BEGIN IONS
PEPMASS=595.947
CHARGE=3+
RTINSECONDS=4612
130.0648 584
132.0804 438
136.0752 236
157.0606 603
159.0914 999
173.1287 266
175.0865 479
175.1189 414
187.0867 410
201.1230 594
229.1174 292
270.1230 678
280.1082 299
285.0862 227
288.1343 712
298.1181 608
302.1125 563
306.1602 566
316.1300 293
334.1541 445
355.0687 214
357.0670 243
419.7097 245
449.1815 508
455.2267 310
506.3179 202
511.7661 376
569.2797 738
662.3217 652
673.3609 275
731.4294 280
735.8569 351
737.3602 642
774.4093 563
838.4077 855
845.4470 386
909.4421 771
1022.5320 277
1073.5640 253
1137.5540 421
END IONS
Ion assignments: y1 +R (175.1189), y6 (737.3602), y7 +T (838.4077), y7++ (419.7097), y8 +A (909.4421), y8++ (455.2267), y9 +L (1022.5320), y9++ (511.7661), y10 +D (1137.5540), y10++ (569.2797), y11++ +W (662.3217), y12++ +F (735.8569), b2 +EW (316.1300), y6-CH4SO (673.3609), y7-CH4SO (774.4093), y8-CH4SO (845.4470), y10-CH4SO (1073.5640), b2-H2O (298.1181), a2 (288.1343), DL-CO internal (201.1230), DL internal (229.1174), WD internal (302.1125), WF-CO internal (306.1602), WF internal (334.1541), FWD internal (449.1815), immonium W (159.0914)
Peptide candidates:
#1 EWFWDLATGTM[Oxidation]KER, 99%
PTMs: oxidation on M11
Theoretical neutral mass: 1784.8192 Da
Bonds covered: 8 of 13
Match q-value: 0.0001
Protein match: Hemopexin (HPX, P02790)
Measured neutral mass: 1784.819 Da
Stretches of unproven order: E1-W2, G9-E13

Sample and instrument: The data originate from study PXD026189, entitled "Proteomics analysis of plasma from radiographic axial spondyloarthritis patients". The sample under study is from Homo sapiens. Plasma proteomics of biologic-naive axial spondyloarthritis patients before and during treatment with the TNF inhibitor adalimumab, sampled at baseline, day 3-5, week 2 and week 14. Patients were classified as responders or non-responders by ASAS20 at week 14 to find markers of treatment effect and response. Conditions of this sample: material: depleted plasma; time: baseline; treatment: none (pre-treatment); clinical group: axial spondyloarthritis, non-responder. The protease used was trypsin. Which instrument? Q Exactive HF.